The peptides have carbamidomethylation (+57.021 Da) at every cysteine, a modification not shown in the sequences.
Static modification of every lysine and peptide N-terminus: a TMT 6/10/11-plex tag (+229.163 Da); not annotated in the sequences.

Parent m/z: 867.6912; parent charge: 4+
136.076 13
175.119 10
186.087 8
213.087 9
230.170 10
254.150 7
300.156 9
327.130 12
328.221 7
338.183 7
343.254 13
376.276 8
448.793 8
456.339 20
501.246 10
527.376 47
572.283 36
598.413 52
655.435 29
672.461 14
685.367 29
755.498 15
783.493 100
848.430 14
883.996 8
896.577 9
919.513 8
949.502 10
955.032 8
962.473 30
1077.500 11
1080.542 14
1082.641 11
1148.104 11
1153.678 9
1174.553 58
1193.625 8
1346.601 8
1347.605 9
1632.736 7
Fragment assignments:
  783.493 b6
  1174.553 y9
  598.413 b4
  527.376 b3
  572.283 y4
  962.473 y7
  685.367 y5
  655.435 b5
  456.339 b2
  755.498 a6
  848.430 y6
  343.254 b1
  136.076 Y immonium
  327.130 int(PDN)
  1082.641 b9
  1077.500 y8
  175.119 y1
  230.170 cleaved tag
  501.246 y3
  896.577 b7
  300.156 int(LAD)
  1347.605 y11 iso1
  213.087 int(DP)
  1153.678 b10
  186.087 int(GQ)
  1346.601 y11
  338.183 y2
Candidates, best first:
1. LLAAGQLADALSQFHAAVDGDPDNYIAYYR (confidence 0.99)
Mods: only the fixed ones; Mass error: -0.1 ppm; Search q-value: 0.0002; Protein: DnaJ homolog subfamily C member 3 (Dnajc3, Q91YW3); Residues: 47-76

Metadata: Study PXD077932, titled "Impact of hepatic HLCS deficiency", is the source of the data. Organism: Mus musculus. The sample: run type: fraction series; material: liver; genotype: Hlcs floxed; time: 24 h fasted; tmt mix: eGFP-injected control and iCre-injected Hlcs liver knockout; fraction: 12. Digest: trypsin. Mass spectrometer Orbitrap Fusion Lumos, fragmentation HCD.